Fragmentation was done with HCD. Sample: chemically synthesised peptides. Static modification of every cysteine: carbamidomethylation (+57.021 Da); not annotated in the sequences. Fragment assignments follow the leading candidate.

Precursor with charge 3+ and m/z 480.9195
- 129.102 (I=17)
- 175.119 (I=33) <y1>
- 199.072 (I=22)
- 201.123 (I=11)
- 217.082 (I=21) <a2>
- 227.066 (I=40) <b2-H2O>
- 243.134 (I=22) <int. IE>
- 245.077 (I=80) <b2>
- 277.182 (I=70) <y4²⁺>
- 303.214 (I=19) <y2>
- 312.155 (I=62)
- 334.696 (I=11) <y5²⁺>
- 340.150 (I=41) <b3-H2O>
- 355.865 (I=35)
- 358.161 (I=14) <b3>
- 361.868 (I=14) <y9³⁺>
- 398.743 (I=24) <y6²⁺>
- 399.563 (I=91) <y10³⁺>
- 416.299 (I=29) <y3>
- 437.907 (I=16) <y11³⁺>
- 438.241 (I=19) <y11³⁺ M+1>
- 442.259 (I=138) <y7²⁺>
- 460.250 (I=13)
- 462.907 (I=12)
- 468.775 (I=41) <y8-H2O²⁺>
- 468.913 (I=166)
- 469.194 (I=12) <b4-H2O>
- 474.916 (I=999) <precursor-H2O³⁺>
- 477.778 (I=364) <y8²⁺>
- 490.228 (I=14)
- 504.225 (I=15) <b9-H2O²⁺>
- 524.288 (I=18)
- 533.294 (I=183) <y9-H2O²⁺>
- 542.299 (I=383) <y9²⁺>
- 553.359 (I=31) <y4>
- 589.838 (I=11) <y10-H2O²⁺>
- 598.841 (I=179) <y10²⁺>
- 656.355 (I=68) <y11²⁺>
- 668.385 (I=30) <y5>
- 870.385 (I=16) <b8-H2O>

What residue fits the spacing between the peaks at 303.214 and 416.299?
The match is leucine or isoleucine (L/I): gap 113.085, residue mass 113.084.

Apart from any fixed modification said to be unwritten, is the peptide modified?
Nope.

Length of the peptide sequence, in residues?
Peptide length = 12 residues.

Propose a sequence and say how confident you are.
EDIEASKDHLKR, probability 0.99